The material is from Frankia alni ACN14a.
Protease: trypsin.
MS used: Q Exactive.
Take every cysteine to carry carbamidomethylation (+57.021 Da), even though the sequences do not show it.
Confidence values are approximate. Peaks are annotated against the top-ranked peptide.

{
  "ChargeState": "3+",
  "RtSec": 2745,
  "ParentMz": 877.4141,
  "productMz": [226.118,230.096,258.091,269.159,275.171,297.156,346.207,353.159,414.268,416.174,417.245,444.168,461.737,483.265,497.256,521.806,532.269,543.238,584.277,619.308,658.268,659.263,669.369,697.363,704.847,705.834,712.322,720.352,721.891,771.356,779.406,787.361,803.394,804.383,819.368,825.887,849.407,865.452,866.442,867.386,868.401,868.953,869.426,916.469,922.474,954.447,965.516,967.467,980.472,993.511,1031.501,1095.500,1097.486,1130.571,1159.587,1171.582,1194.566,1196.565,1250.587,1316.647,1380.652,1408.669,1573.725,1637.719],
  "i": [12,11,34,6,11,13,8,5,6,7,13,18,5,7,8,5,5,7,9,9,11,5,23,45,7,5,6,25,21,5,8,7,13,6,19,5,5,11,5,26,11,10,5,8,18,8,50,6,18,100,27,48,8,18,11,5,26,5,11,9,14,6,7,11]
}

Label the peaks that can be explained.
226.118 = internal PAG, 230.096 = internal PC-CO, 258.091 = internal PC, 275.171 = y3, 297.156 = internal PAGA, 346.207 = y4, 417.245 = y5, 444.168 = internal PCW, 461.737 = b9++, 497.256 = b10++, 532.269 = y6, 543.238 = internal PCWV, 584.277 = b5, 619.308 = y7, 658.268 = internal PCWVD, 669.369 = a6, 697.363 = b6, 720.352 = y8, 803.394 = y9-CH4SO, 819.368 = y15++, 825.887 = b15++, 865.452 = b8, 867.386 = y9, 916.469 = y10-CH4SO, 922.474 = b9, 965.516 = a10, 980.472 = y10, 993.511 = b10, 1031.501 = y11-CH4SO, 1095.500 = y11, 1130.571 = y12-CH4SO, 1194.566 = y12, 1250.587 = b12, 1316.647 = y13-CH4SO, 1380.652 = y13, 1573.725 = y15-CH4SO, 1637.719 = y15

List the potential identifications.
PTRDNIPAGAPCWVDLM(ox)TSDAAGAK, secure, 99%

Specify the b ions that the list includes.
b5, b6, b8, b9, b10, b12 and b15.

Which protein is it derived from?
Hydroxylase (FRAAL0383, Q0RTN9), residues 2 to 26.